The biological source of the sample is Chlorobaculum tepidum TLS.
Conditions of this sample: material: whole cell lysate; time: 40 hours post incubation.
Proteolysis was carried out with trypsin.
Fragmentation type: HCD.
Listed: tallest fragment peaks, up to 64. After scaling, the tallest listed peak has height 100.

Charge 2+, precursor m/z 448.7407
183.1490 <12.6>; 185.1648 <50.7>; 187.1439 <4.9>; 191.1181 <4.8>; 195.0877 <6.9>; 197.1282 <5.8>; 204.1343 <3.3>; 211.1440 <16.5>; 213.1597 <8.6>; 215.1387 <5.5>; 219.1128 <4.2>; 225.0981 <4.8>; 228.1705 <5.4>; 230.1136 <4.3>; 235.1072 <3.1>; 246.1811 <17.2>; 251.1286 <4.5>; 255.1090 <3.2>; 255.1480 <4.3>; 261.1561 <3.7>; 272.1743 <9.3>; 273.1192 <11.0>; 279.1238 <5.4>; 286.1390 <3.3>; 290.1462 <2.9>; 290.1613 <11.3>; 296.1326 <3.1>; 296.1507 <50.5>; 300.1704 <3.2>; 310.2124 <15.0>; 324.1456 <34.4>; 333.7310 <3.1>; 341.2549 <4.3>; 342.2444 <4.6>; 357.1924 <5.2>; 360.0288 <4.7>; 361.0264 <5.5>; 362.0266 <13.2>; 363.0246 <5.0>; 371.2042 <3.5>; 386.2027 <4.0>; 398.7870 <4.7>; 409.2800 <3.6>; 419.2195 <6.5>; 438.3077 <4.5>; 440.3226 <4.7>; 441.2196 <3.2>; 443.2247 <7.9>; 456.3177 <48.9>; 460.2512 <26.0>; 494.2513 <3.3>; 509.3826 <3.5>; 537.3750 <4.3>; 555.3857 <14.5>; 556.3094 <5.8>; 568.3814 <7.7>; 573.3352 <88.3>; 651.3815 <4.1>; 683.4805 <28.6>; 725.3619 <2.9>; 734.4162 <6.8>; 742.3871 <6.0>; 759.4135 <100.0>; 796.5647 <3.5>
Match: HWLGLDR - secure, 99%
Mods: none
Monoisotopic mass: 895.4664 Da
Intensity explained: 48%
Bond coverage: 5 of 6
Peak annotations: internal-WL-CO at 272.1743, y2-NH3 at 273.1192, internal-GLD at 286.1390, y2 at 290.1462, a2 at 296.1507, internal-WL at 300.1704, b2 at 324.1456, internal-WLG at 357.1924, y6-H2O^2 at 371.2042, y3-NH3 at 386.2027, b3-H2O at 419.2195, y4-NH3 at 443.2247, y4 at 460.2512, b4 at 494.2513, y5-NH3 at 556.3094, y5 at 573.3352, y6-NH3 at 742.3871, y6 at 759.4135